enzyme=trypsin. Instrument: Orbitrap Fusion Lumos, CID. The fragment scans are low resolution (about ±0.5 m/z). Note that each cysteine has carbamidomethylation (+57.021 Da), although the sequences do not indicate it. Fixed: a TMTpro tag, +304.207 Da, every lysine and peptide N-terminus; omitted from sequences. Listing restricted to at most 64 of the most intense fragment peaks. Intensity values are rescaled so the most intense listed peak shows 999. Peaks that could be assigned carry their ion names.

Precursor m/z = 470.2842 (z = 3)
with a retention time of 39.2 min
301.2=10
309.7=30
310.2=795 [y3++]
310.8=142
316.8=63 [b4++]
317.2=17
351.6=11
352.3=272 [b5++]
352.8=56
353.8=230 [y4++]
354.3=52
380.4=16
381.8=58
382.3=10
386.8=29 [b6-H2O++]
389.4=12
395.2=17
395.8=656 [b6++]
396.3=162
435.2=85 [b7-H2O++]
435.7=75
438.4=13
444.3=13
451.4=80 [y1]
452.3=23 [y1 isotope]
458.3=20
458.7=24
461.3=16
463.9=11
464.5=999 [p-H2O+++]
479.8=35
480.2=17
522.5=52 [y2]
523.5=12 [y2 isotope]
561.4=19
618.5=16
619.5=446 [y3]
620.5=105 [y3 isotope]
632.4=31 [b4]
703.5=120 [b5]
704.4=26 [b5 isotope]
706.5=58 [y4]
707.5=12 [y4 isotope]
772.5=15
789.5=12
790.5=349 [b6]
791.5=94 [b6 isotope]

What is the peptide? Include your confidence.
GAQAASPAK 99%

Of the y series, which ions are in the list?
y1, y2, y3 and y4.

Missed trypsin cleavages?
No site was missed.